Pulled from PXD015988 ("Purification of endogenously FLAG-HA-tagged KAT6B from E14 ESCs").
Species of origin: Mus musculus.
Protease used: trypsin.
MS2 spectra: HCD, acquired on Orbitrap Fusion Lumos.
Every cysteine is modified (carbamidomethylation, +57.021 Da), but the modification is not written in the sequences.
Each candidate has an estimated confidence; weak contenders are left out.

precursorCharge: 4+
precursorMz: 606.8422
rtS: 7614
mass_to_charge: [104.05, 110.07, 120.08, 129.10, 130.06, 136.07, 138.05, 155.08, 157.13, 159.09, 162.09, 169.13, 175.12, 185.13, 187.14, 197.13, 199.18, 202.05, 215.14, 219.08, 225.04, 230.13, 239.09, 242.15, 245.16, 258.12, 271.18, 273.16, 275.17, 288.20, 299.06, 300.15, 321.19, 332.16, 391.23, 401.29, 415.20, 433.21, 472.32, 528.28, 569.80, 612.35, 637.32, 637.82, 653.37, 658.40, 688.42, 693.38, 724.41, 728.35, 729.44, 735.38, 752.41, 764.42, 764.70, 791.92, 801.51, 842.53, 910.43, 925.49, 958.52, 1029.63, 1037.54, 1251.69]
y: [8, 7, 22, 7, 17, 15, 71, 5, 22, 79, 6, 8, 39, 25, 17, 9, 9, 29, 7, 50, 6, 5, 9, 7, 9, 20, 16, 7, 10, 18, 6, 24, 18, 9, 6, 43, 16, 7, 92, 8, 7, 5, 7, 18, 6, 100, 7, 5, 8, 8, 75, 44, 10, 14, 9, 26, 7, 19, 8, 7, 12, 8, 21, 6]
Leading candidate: AM(ox)LTLGDIPHHAPVLLAWALLR (confidence 0.99)
Modified residues: oxidation on M2
Molecular formula: C113H182N30O27S
Error: -4.7 ppm
Explained intensity: 65%
Backbone bonds with an ion: 12 of 21
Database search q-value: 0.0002
Residues the ladder does not order: A1-M2, L5-A12, P13-V14
Labelled peaks:
- 175.12: y_1
- 288.20: y_2
- 401.29: y_3
- 472.32: y_4
- 658.40: y_5
- 729.44: y_6
- 842.53: y_7
- 219.08: b_2
- 332.16: b_3
- 433.21: b_4
- 637.32: b_12^2
- 735.38: b_14^2
- 791.92: b_15^2
- 528.28: b_15^3
- 271.18: y_2-NH3
- 321.19: y_5-NH3^2
- 155.08: b_2-CH4SO
- 415.20: b_4-H2O
- 157.13: LA-CO internal
- 169.13: PV-CO internal
- 185.13: LA internal
- 187.14: LT-CO internal
- 197.13: PV internal
- 215.14: LT internal
- 230.13: AW-CO internal
- 258.12: AW internal
- 104.05: M immonium
- 110.07: H immonium
- 159.09: W immonium